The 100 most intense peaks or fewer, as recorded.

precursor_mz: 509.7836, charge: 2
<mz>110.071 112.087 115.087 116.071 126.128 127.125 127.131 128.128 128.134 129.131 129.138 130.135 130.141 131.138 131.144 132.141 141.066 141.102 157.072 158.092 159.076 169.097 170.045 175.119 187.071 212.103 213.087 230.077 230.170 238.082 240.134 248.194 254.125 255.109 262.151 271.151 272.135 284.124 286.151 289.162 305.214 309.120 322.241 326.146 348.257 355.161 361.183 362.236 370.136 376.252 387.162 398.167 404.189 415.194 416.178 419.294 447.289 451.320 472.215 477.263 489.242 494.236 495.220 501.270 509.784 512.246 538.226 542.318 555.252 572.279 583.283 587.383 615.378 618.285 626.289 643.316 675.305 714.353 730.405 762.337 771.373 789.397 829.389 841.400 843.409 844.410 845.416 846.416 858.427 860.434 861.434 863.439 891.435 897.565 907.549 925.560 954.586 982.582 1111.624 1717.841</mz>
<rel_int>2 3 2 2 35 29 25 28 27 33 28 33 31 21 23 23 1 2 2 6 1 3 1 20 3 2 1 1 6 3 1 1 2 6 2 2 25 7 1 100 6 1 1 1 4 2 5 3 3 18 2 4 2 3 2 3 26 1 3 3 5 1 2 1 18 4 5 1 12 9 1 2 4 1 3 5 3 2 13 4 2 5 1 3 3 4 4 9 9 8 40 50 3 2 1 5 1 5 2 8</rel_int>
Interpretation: (+304.21)-AAPADNR (99%)
Elemental formula: C36[13C]7H72N12[15N]2O14
Share of listed intensity explained: 72%
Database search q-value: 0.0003
Protein match: Protein mono-ADP-ribosyltransferase PARP3 (Parp3, Q3ULW8)
Measured neutral mass: 1017.553 Da
Residues whose order the peaks leave open: P3-A4
Ion assignments: imm R-NH3 = 112.087, reporter = 126.128, reporter = 127.125, reporter = 127.131, reporter = 128.128, reporter = 128.134, reporter = 129.131, reporter = 129.138, reporter = 130.135, reporter = 130.141, reporter = 131.138, reporter = 131.144, reporter = 132.141, int(AP-CO) = 141.102, y1-NH3 = 158.092, int(AD-CO) = 159.076, int(AP) = 169.097, y1 = 175.119, int(AD) = 187.071, int(DN) = 230.077, int(APA) = 240.134, y2-H2O = 271.151, y2-NH3 = 272.135, int(PAD) = 284.124, y2 = 289.162, intact tag = 305.214, a1 = 348.257, int(APAD) = 355.161, b1 = 376.252, y3-NH3 = 387.162, int(PADN) = 398.167, y3 = 404.189, a2 = 419.294, b2 = 447.289, precursor-NH3++ = 501.270, precursor++ = 509.784, y5-NH3 = 555.252, y5 = 572.279, a4 = 587.383, b4 = 615.378, y6-NH3 = 626.289, y6 = 643.316, b5 = 730.405

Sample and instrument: Sample from Mus musculus. Recorded for this sample: material: chondrocytes; extract: total protein (unenriched); fraction: 04. The enzyme used for digestion was trypsin. MS instrument: Orbitrap Fusion Lumos.